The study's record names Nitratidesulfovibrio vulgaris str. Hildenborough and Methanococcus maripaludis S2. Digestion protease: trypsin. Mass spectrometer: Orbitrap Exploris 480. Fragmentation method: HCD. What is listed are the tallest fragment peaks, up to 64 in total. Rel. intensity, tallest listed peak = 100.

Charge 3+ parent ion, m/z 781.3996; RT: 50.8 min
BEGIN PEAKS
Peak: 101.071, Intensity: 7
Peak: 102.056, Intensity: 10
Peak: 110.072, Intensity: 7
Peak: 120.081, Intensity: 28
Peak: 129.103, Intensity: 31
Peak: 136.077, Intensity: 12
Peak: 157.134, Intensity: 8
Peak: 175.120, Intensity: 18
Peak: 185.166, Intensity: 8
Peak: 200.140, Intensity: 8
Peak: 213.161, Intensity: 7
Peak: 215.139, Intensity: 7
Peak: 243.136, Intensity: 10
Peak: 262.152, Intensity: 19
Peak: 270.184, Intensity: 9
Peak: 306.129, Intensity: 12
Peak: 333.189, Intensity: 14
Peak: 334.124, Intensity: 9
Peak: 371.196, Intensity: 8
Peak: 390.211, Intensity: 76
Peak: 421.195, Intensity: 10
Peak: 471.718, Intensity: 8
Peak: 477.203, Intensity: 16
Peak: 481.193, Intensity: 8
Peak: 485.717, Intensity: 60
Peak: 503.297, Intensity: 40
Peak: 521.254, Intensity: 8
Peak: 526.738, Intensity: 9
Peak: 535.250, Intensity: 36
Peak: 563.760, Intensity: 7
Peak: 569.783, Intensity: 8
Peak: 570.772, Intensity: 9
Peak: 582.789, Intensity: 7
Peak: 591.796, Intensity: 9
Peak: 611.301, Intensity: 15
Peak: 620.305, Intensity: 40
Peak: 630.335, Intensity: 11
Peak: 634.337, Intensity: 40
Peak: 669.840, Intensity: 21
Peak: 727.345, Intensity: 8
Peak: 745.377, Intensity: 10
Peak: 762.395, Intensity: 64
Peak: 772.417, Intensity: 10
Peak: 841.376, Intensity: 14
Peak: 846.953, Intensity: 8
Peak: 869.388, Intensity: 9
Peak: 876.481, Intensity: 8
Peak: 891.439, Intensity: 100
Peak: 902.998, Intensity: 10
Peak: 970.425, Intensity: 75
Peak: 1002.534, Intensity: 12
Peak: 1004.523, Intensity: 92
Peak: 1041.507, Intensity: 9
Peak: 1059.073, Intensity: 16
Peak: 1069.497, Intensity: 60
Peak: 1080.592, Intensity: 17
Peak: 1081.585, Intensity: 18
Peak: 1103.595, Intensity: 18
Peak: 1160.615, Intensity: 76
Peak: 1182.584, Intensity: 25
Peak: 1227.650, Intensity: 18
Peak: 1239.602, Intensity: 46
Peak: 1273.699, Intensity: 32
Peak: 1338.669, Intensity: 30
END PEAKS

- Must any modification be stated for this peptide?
  No modifications to list.

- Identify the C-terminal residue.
  R, arginine.

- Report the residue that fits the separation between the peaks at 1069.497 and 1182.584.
  The match is leucine or isoleucine (L/I): gap 113.087, residue mass 113.084.

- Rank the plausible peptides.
  TPRENENEVLGVIEQMLGASR
Estimated confidence: 99%

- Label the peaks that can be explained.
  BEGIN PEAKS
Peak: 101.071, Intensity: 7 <immonium Q>
Peak: 102.056, Intensity: 10 <immonium E>
Peak: 110.072, Intensity: 7 <none>
Peak: 120.081, Intensity: 28 <none>
Peak: 129.103, Intensity: 31 <none>
Peak: 136.077, Intensity: 12 <none>
Peak: 157.134, Intensity: 8 <none>
Peak: 175.120, Intensity: 18 <y(1)>
Peak: 185.166, Intensity: 8 <int(VL-CO)>
Peak: 200.140, Intensity: 8 <none>
Peak: 213.161, Intensity: 7 <int(VL)>
Peak: 215.139, Intensity: 7 <int(IE-CO)>
Peak: 243.136, Intensity: 10 <int(IE)>
Peak: 262.152, Intensity: 19 <y(2)>
Peak: 270.184, Intensity: 9 <int(VLG)>
Peak: 306.129, Intensity: 12 <none>
Peak: 333.189, Intensity: 14 <y(3)>
Peak: 334.124, Intensity: 9 <none>
Peak: 371.196, Intensity: 8 <int(IEQ)>
Peak: 390.211, Intensity: 76 <y(4)>
Peak: 421.195, Intensity: 10 <b(7)++>
Peak: 471.718, Intensity: 8 <none>
Peak: 477.203, Intensity: 16 <b(8)-NH3++>
Peak: 481.193, Intensity: 8 <none>
Peak: 485.717, Intensity: 60 <b(8)++>
Peak: 503.297, Intensity: 40 <y(5)>
Peak: 521.254, Intensity: 8 <none>
Peak: 526.738, Intensity: 9 <b(9)-NH3++>
Peak: 535.250, Intensity: 36 <b(9)++>
Peak: 563.760, Intensity: 7 <none>
Peak: 569.783, Intensity: 8 <none>
Peak: 570.772, Intensity: 9 <none>
Peak: 582.789, Intensity: 7 <b(10)-H2O++>
Peak: 591.796, Intensity: 9 <b(10)++>
Peak: 611.301, Intensity: 15 <b(11)-H2O++>
Peak: 620.305, Intensity: 40 <b(11)++>
Peak: 630.335, Intensity: 11 <none>
Peak: 634.337, Intensity: 40 <y(6)>
Peak: 669.840, Intensity: 21 <b(12)++>
Peak: 727.345, Intensity: 8 <b(6)>
Peak: 745.377, Intensity: 10 <none>
Peak: 762.395, Intensity: 64 <y(7)>
Peak: 772.417, Intensity: 10 <none>
Peak: 841.376, Intensity: 14 <b(7)>
Peak: 846.953, Intensity: 8 <none>
Peak: 869.388, Intensity: 9 <none>
Peak: 876.481, Intensity: 8 <none>
Peak: 891.439, Intensity: 100 <y(8)>
Peak: 902.998, Intensity: 10 <none>
Peak: 970.425, Intensity: 75 <b(8)>
Peak: 1002.534, Intensity: 12 <none>
Peak: 1004.523, Intensity: 92 <y(9)>
Peak: 1041.507, Intensity: 9 <a(9)>
Peak: 1059.073, Intensity: 16 <none>
Peak: 1069.497, Intensity: 60 <b(9)>
Peak: 1080.592, Intensity: 17 <none>
Peak: 1081.585, Intensity: 18 <none>
Peak: 1103.595, Intensity: 18 <y(10)>
Peak: 1160.615, Intensity: 76 <y(11)>
Peak: 1182.584, Intensity: 25 <b(10)>
Peak: 1227.650, Intensity: 18 <none>
Peak: 1239.602, Intensity: 46 <b(11)>
Peak: 1273.699, Intensity: 32 <y(12)>
Peak: 1338.669, Intensity: 30 <b(12)>
END PEAKS

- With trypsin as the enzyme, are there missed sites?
  No cut occurred after R3, so the count is 1.

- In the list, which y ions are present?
  y1, y2, y3, y4, y5, y6, y7, y8, y9, y10, y11 and y12.

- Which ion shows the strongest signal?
  Peak at m/z 891.439, assigned y(8): the last 8 residues (EQMLGASR), charge 1+.